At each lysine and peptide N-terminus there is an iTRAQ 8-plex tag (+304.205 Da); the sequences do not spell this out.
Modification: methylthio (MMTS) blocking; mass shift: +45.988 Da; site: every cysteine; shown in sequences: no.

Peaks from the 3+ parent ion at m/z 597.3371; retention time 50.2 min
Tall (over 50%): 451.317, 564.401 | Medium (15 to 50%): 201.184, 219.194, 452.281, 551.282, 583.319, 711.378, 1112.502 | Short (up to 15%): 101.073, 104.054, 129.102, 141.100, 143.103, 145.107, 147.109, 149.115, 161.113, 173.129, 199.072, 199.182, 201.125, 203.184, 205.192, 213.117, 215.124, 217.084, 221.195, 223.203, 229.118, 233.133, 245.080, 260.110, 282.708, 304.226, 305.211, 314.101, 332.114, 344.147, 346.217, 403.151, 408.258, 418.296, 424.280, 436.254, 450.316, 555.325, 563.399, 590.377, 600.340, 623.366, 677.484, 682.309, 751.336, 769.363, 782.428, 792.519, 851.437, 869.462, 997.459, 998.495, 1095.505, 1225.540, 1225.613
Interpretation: FMQASEDLLK
Confidence: 99%
Modifications: only the fixed ones
Calculated monoisotopic mass: 1788.9905 Da
Error: -0.6 ppm
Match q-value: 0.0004
Fragment assignments:
  104.05 imm. M
  199.07 int(SE-H2O)
  201.13 int(DL-CO)
  217.08 int(SE)
  229.12 int(DL)
  282.71 y2 2+
  305.21 cleaved tag
  424.28 a1
  451.32 y1
  452.28 b1
  555.33 a2
  564.40 y2
  583.32 b2
  677.48 y3
  711.38 b3
  782.43 b4
  792.52 y4
  851.44 b5-H2O
  869.46 b5
  998.50 b6
  1095.51 b7-H2O

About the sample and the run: The specimen is from Homo sapiens. Recorded for this sample: strain: Calu-3; material: cells. The enzyme used for digestion was trypsin. Tandem mass spectra were obtained on TripleTOF 5600.